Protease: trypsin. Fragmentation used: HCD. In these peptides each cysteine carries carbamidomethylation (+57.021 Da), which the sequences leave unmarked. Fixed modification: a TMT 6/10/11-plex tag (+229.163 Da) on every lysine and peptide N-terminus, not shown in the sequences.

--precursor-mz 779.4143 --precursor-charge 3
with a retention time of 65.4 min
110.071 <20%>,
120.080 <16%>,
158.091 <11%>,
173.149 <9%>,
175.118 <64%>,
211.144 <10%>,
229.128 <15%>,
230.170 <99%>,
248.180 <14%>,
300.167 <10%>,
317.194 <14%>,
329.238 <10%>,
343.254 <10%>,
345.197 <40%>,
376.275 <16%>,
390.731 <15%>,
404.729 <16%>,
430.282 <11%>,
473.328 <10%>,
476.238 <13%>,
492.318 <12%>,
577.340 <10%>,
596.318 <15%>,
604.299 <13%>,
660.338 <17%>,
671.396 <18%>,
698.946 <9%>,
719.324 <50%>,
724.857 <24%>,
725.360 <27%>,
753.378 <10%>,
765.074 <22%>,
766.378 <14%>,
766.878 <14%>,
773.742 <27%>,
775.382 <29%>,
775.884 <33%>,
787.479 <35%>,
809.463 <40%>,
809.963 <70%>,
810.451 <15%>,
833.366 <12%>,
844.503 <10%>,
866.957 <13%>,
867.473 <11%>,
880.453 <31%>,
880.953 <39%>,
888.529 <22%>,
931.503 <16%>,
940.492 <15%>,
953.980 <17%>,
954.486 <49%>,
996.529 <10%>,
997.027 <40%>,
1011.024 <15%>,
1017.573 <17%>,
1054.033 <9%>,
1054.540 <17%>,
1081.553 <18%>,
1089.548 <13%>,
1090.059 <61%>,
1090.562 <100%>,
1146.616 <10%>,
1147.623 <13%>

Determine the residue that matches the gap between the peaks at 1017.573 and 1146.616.
The residue matching the gap of 129.043 is glutamate (E), residue mass 129.043.

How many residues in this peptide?
The peptide has 16 residues.

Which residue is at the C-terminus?
It is arginine (R).

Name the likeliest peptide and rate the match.
1. DMQDNKEETPLFLAAR, confident

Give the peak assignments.
230.170 → intact tag
809.963 → y12^2 iso1
175.118 → y1
719.324 → b4
809.463 → y12^2
345.197 → b1
880.953 → b11^2 iso1
787.479 → y7
775.884 → b9^2 iso1
880.453 → b11^2
775.382 → b9^2
725.360 → b8^2 iso1
773.742 → precursor-17^3
724.857 → b8^2
888.529 → y8
953.980 → b12^2
660.338 → b7^2
1017.573 → y9
120.080 → immonium F
229.128 → y2-17
766.878 → b9-18^2 iso1
766.378 → b9-18^2
317.194 → y3
604.299 → b3
1147.623 → y10 iso1
476.238 → b2
833.366 → b5
430.282 → y4
158.091 → y1-17
577.340 → y5
1146.616 → y10
996.529 → y15^2
300.167 → y3-17
211.144 → int. PL

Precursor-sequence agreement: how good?
Expected m/z 779.4155; deviation -1.6 ppm.